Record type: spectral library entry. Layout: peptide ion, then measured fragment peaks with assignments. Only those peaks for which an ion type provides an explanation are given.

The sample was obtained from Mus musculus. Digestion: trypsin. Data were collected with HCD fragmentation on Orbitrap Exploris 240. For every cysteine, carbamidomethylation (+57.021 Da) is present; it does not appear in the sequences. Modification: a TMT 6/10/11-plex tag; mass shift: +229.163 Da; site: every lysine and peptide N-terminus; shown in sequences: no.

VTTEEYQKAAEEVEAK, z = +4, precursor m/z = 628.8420
m/z = 136.0737; intensity = 781; id = Imm-Y
m/z = 143.0795; intensity = 57; id = int. AA
m/z = 201.0839; intensity = 91; id = int. AE
m/z = 230.1662; intensity = 873; id = cleaved tag
m/z = 231.0941; intensity = 40; id = int. TE
m/z = 241.0780; intensity = 81; id = int. EE-H2O
m/z = 259.0885; intensity = 72; id = int. EE
m/z = 292.1248; intensity = 65; id = int. YQ
m/z = 301.2388; intensity = 93; id = a1
m/z = 329.2326; intensity = 191; id = b1
m/z = 376.2698; intensity = 755; id = y1
m/z = 429.2957; intensity = 80; id = y2-H2O
m/z = 430.2796; intensity = 99; id = b2
m/z = 447.3056; intensity = 999; id = y2
m/z = 486.3170; intensity = 130; id = int. QK
m/z = 500.3303; intensity = 69; id = int. KAA
m/z = 513.3158; intensity = 113; id = b3-H2O
m/z = 531.3261; intensity = 169; id = b3
m/z = 557.3505; intensity = 83; id = int. QKA
m/z = 558.3347; intensity = 204; id = y3-H2O
m/z = 576.3461; intensity = 923; id = y3
m/z = 632.3730; intensity = 64; id = a4
m/z = 649.3787; intensity = 65; id = int. YQK
m/z = 660.3659; intensity = 458; id = b4
m/z = 675.4099; intensity = 247; id = y4
m/z = 716.9135; intensity = 53; id = y9^2
m/z = 719.3900; intensity = 414; id = b8^2
m/z = 754.9087; intensity = 354; id = b9^2
m/z = 761.4111; intensity = 67; id = a5
m/z = 771.9388; intensity = 59; id = y10-H2O^2
m/z = 786.4495; intensity = 39; id = y5-H2O
m/z = 789.4058; intensity = 941; id = b5
m/z = 804.4552; intensity = 87; id = y5
m/z = 854.9459; intensity = 338; id = b11^2
m/z = 919.4702; intensity = 341; id = b12^2
m/z = 924.4738; intensity = 46; id = a6
m/z = 933.4912; intensity = 83; id = y6
m/z = 952.4677; intensity = 143; id = b6
m/z = 1080.5280; intensity = 76; id = b7
Chance of being right: 0.99

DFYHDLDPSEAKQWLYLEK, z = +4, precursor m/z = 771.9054
m/z = 110.0696; intensity = 999; id = Imm-H
m/z = 120.0791; intensity = 29; id = Imm-F
m/z = 136.0737; intensity = 133; id = Imm-Y
m/z = 157.0947; intensity = 24; id = int. PS-CO
m/z = 159.0894; intensity = 55; id = Imm-W
m/z = 167.0789; intensity = 15; id = int. PS-H2O
m/z = 185.0891; intensity = 35; id = int. PS
m/z = 201.1201; intensity = 44; id = int. DL-CO
m/z = 229.1146; intensity = 21; id = int. DL
m/z = 230.1663; intensity = 295; id = cleaved tag
m/z = 249.1559; intensity = 35; id = int. LY-CO
m/z = 253.0892; intensity = 113; id = int. HD
m/z = 277.1501; intensity = 15; id = int. LY
m/z = 296.1195; intensity = 21; id = int. PSE-H2O
m/z = 314.1299; intensity = 27; id = int. PSE
m/z = 345.1917; intensity = 125; id = b1
m/z = 376.2700; intensity = 219; id = y1
m/z = 385.1660; intensity = 17; id = int. PSEA
m/z = 396.6919; intensity = 237; id = b4^2
m/z = 429.2958; intensity = 20; id = int. AK
m/z = 445.1981; intensity = 26; id = b5-H2O^2
m/z = 454.2041; intensity = 908; id = b5^2
m/z = 464.2637; intensity = 76; id = a2
m/z = 481.1967; intensity = 75; id = int. HDLD
m/z = 486.3168; intensity = 21; id = int. KQ
m/z = 487.2986; intensity = 22; id = y2-H2O
m/z = 492.2581; intensity = 319; id = b2
m/z = 505.3107; intensity = 255; id = y2
m/z = 510.7457; intensity = 69; id = b6^2
m/z = 557.3533; intensity = 33; id = int. AKQ
m/z = 559.2528; intensity = 56; id = b7-H2O^2
m/z = 563.2152; intensity = 16; id = int. FYHD
m/z = 568.2578; intensity = 502; id = b7^2
m/z = 618.3934; intensity = 286; id = y3
m/z = 627.3242; intensity = 217; id = a3
m/z = 645.3663; intensity = 25; id = int. SEAK
m/z = 651.2934; intensity = 19; id = b9-H2O^2
m/z = 655.3188; intensity = 998; id = b3
m/z = 668.9957; intensity = 23; id = b13^3
m/z = 686.3929; intensity = 22; id = int. EAKQ
m/z = 742.4171; intensity = 112; id = int. PSEAK
m/z = 764.3808; intensity = 39; id = a4
m/z = 781.4531; intensity = 396; id = y4
m/z = 792.3749; intensity = 77; id = b4
m/z = 818.9817; intensity = 80; id = y9^2
m/z = 870.4742; intensity = 141; id = int. PSEAKQ
m/z = 883.5018; intensity = 39; id = y10^2
m/z = 894.5351; intensity = 179; id = y5
m/z = 907.3999; intensity = 166; id = b5
m/z = 927.0176; intensity = 66; id = y11^2
m/z = 938.9627; intensity = 19; id = b12^2
m/z = 966.5410; intensity = 18; id = y12-H2O^2
m/z = 967.0339; intensity = 32; id = y12-NH3^2
m/z = 975.5427; intensity = 352; id = y12^2
m/z = 1002.9914; intensity = 33; id = b13^2
m/z = 1020.4812; intensity = 42; id = b6
m/z = 1033.0565; intensity = 47; id = y13^2
m/z = 1080.6117; intensity = 121; id = y6
m/z = 1089.5985; intensity = 23; id = y14^2
m/z = 1135.5063; intensity = 223; id = b7
m/z = 1191.6445; intensity = 20; id = y7-NH3
m/z = 1208.6660; intensity = 54; id = y7
Chance of being right: 0.99

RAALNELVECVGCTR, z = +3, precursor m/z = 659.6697
m/z = 112.0854; intensity = 29; id = Imm-R-NH3
m/z = 133.0410; intensity = 90; id = Imm-C(cam)
m/z = 158.0901; intensity = 40; id = y1-NH3
m/z = 175.1163; intensity = 123; id = y1
m/z = 193.6363; intensity = 24; id = b1^2
m/z = 201.1201; intensity = 21; id = int. VE-CO
m/z = 218.0558; intensity = 25; id = int. GC
m/z = 229.1145; intensity = 28; id = int. VE
m/z = 230.1665; intensity = 39; id = cleaved tag
m/z = 232.1077; intensity = 49; id = int. CV-CO
m/z = 244.0889; intensity = 31; id = int. NE
m/z = 259.1361; intensity = 62; id = y2-NH3
m/z = 260.1023; intensity = 30; id = int. CV
m/z = 264.6724; intensity = 26; id = b3^2
m/z = 272.0658; intensity = 28; id = int. EC-H2O
m/z = 276.1623; intensity = 43; id = y2
m/z = 290.0762; intensity = 54; id = int. EC
m/z = 317.1231; intensity = 34; id = int. CVG
m/z = 321.2134; intensity = 29; id = b4^2
m/z = 369.7208; intensity = 35; id = b5-NH3^2
m/z = 371.1320; intensity = 24; id = int. VEC-H2O
m/z = 378.2340; intensity = 192; id = b5^2
m/z = 386.2655; intensity = 35; id = b1
m/z = 389.1430; intensity = 50; id = int. VEC
m/z = 419.1638; intensity = 54; id = y3-NH3
m/z = 434.2412; intensity = 44; id = b6-NH3^2
m/z = 436.1903; intensity = 41; id = y3
m/z = 440.2765; intensity = 34; id = b2-NH3
m/z = 442.7543; intensity = 999; id = b6^2
m/z = 476.1843; intensity = 70; id = y4-NH3
m/z = 490.2905; intensity = 22; id = b7-H2O^2
m/z = 490.7828; intensity = 22; id = b7-NH3^2
m/z = 493.2106; intensity = 335; id = y4
m/z = 499.2954; intensity = 409; id = b7^2
m/z = 511.3108; intensity = 141; id = b3-NH3
m/z = 528.3385; intensity = 27; id = b3
m/z = 548.8286; intensity = 111; id = b8^2
m/z = 575.2506; intensity = 33; id = y5-NH3
m/z = 592.2773; intensity = 222; id = y5
m/z = 613.3496; intensity = 138; id = b9^2
m/z = 613.4227; intensity = 40; id = a4
m/z = 624.3927; intensity = 107; id = b4-NH3
m/z = 641.4199; intensity = 55; id = b4
m/z = 693.3621; intensity = 54; id = b10^2
m/z = 727.4651; intensity = 24; id = a5
m/z = 735.2771; intensity = 43; id = y6-NH3
m/z = 738.4323; intensity = 141; id = b5-NH3
m/z = 752.3041; intensity = 441; id = y6
m/z = 755.4595; intensity = 141; id = b5
m/z = 771.4074; intensity = 22; id = b12^2
m/z = 856.5055; intensity = 256; id = a6
m/z = 863.3342; intensity = 118; id = y7-H2O
m/z = 867.4740; intensity = 152; id = b6-NH3
m/z = 881.3446; intensity = 675; id = y7
m/z = 884.4996; intensity = 489; id = b6
m/z = 969.5873; intensity = 119; id = a7
m/z = 980.4115; intensity = 464; id = y8
m/z = 980.5571; intensity = 39; id = b7-NH3
m/z = 997.5823; intensity = 136; id = b7
m/z = 1068.6539; intensity = 68; id = a8
m/z = 1093.4928; intensity = 132; id = y9
m/z = 1096.6494; intensity = 31; id = b8
m/z = 1197.6964; intensity = 29; id = a9
m/z = 1222.5322; intensity = 49; id = y10
m/z = 1225.6882; intensity = 34; id = b9
Chance of being right: 0.99

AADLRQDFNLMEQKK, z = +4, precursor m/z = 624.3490
m/z = 112.0853; intensity = 37; id = Imm-R-NH3
m/z = 120.0792; intensity = 119; id = Imm-F
m/z = 230.1665; intensity = 398; id = cleaved tag
m/z = 301.2024; intensity = 80; id = b1
m/z = 372.2382; intensity = 49; id = b2
m/z = 376.2700; intensity = 187; id = y1
m/z = 378.7267; intensity = 39; id = b5^2
m/z = 431.2932; intensity = 77; id = y3^2
m/z = 487.2643; intensity = 999; id = b3
m/z = 495.8131; intensity = 65; id = y4^2
m/z = 500.2675; intensity = 170; id = b7^2
m/z = 513.2703; intensity = 114; id = int. DLRQ
m/z = 561.3326; intensity = 107; id = y5^2
m/z = 600.3458; intensity = 79; id = b4
m/z = 617.8740; intensity = 83; id = y6^2
m/z = 630.8193; intensity = 91; id = b9^2
m/z = 670.0421; intensity = 710; id = y12^3
m/z = 674.8930; intensity = 83; id = y7^2
m/z = 687.3605; intensity = 42; id = b10^2
m/z = 739.4163; intensity = 87; id = b5-NH3
m/z = 748.4282; intensity = 103; id = y8^2
m/z = 748.9297; intensity = 111; id = y8^2 isotope
m/z = 805.9401; intensity = 69; id = y9^2
m/z = 817.4008; intensity = 41; id = b12^2
m/z = 861.4569; intensity = 37; id = y10-NH3^2
m/z = 861.5803; intensity = 34; id = y3
m/z = 869.9666; intensity = 33; id = y10^2
m/z = 870.4689; intensity = 65; id = y10^2 isotope
m/z = 982.4985; intensity = 89; id = b7-NH3
Chance of being right: 0.99